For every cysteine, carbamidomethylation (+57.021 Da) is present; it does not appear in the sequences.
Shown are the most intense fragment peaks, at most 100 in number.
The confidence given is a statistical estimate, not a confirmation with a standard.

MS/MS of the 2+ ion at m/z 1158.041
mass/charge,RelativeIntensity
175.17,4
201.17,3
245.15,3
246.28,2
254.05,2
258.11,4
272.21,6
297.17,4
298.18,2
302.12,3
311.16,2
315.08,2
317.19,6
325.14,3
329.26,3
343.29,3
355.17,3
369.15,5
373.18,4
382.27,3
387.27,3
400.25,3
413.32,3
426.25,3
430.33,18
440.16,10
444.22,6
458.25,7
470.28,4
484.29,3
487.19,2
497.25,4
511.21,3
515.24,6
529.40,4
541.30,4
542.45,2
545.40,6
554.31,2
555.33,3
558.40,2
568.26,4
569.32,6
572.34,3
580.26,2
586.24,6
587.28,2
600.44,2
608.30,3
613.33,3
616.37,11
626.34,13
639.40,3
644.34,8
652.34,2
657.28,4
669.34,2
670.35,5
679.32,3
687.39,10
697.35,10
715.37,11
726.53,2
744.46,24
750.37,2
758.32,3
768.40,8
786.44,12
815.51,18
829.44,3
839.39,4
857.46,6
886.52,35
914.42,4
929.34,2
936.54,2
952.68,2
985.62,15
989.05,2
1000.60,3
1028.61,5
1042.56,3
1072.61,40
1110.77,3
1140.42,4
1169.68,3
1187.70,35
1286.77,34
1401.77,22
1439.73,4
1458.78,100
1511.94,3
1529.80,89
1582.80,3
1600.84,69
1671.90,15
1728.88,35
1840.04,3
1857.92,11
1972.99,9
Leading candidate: EAAADEGAAAGDVDSVAAGAADIAAR - high, 99%
Calculated monoisotopic mass: 2314.0673 Da; Bond coverage: 23 of 25; Order taken from the database: E1-A2
Matched peaks:
y16	1458.78
y17	1529.80
y18	1600.84
y12	1072.61
y13	1187.70
y20	1728.88
y10	886.52
y14	1286.77
y8	744.46
y15	1401.77
y9	815.51
y4	430.33
y11	985.62
y19	1671.90
b7-H2O	626.34
b9	786.44
y21	1857.92
b8	715.37
y6	616.37
b8-H2O	697.35
y7	687.39
b5-H2O	440.16
y22	1972.99
b9-H2O	768.40
b7	644.34
b5	458.25
b6-H2O	569.32
y5	545.40
b10	857.46
y3	317.19
b3	272.21
y7-NH3	670.35
b10-H2O	839.39
b11	914.42
y1	175.17
b4	343.29
y18-H2O	1582.80
y21-H2O	1840.04
y13-H2O	1169.68
b2	201.17
b4-H2O	325.14
a9	758.32
y4-NH3	413.32
a10	829.44
y7-H2O	669.34
y8-H2O	726.53
b6	587.28

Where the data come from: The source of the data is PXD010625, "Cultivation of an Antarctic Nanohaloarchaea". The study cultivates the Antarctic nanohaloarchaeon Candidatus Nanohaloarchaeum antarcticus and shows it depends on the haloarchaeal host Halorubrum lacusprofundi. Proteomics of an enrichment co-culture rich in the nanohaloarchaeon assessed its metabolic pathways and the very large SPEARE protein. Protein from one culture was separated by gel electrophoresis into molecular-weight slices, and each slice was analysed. The protease here was trypsin. For these measurements the instrument was Orbitrap Fusion Lumos. Expect fragment mass errors of up to 0.5 m/z.